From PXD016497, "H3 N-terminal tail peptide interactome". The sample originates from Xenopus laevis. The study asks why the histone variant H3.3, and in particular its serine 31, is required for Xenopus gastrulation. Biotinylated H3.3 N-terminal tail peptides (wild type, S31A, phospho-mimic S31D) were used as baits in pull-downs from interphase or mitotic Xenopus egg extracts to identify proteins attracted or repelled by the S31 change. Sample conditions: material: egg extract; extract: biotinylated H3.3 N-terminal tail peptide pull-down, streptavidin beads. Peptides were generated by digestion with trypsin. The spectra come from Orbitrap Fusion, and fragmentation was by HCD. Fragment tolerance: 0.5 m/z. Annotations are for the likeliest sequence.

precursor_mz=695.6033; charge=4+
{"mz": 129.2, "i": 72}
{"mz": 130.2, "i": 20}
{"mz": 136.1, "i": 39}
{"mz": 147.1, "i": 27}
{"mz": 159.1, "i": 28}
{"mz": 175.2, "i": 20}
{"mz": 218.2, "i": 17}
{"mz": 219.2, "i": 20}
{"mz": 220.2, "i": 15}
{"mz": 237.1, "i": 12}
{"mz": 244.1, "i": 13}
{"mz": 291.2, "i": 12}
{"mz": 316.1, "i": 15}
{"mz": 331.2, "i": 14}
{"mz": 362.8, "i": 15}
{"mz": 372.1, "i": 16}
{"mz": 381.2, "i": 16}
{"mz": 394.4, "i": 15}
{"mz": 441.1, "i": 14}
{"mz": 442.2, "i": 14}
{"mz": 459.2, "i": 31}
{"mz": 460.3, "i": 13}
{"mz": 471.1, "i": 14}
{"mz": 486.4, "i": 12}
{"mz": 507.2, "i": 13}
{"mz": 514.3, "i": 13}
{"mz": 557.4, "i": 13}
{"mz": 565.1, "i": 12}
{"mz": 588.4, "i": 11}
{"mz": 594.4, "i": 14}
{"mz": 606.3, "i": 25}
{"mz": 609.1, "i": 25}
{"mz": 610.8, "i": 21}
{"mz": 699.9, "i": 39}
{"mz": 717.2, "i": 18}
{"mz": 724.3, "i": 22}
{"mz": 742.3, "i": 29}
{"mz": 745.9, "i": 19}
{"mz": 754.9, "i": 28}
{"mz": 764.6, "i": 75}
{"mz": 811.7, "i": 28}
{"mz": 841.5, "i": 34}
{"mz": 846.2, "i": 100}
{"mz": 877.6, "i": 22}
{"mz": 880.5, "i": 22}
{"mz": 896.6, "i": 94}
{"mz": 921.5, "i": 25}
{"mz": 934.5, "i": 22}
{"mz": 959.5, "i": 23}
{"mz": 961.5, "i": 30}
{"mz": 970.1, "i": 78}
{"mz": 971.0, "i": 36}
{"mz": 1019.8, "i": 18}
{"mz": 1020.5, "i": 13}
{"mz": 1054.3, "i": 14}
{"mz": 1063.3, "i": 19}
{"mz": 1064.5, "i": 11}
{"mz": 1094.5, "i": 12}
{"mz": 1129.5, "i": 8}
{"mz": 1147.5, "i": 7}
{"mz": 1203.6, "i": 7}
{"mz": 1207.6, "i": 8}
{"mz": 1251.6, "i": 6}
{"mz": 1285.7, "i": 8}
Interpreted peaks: 846.2 (y15²⁺), 896.6 (y16²⁺), 970.1 (y17²⁺), 764.6 (y14²⁺), 129.2 (y1-H2O), 699.9 (y13²⁺), 136.1 (immonium Y), 841.5 (b9), 459.2 (b5), 742.3 (b8), 754.9 (b21³⁺), 147.1 (y1), 724.3 (b8-H2O), 1063.3 (y19²⁺), 1019.8 (y18²⁺), 218.2 (y2), 441.1 (b5-H2O), 460.3 (b5 M+1), 1129.5 (y11), 1285.7 (y12)
Putative peptide: KTGGDPVSVFTYEIRPGAEEQTQAAK (prob. 99%)
PTMs: none
Elemental formula: C121H191N33O42
Cleavages seen: 13 of 25
Source protein: N-terminal kinase-like protein (scyl1, Q561M0)
Species: Xenopus laevis